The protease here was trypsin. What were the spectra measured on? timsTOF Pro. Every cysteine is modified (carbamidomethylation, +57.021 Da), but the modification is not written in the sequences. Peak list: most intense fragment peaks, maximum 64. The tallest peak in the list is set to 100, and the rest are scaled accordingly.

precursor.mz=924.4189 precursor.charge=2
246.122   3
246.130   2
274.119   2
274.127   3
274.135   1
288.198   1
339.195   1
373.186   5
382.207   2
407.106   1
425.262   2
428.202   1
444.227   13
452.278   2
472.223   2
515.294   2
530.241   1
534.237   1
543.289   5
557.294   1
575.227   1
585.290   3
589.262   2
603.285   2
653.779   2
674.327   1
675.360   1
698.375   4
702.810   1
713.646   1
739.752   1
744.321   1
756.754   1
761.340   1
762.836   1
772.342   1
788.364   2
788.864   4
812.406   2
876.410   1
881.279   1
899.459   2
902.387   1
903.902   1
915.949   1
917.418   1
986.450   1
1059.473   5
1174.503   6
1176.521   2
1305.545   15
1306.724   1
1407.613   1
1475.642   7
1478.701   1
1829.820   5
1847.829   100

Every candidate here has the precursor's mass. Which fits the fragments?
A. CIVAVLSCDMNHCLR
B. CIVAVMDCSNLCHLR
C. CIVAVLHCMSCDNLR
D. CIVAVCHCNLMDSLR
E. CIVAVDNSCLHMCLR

CIVAVMDCSNLCHLR, listed as B.

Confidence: firm, 99%
Ions assigned: 246.13 (a2), 274.12 (b2), 288.20 (y2), 373.19 (b3), 407.11 (MDC internal), 425.26 (y3), 444.23 (b4), 515.29 (a5), 530.24 (y8++), 543.29 (b5), 585.29 (y4), 674.33 (b6), 698.38 (y5), 702.81 (y11++), 812.41 (y6), 899.46 (y7), 1059.47 (y8), 1174.50 (y9), 1305.55 (y10), 1475.64 (y12), 1847.83 (prec)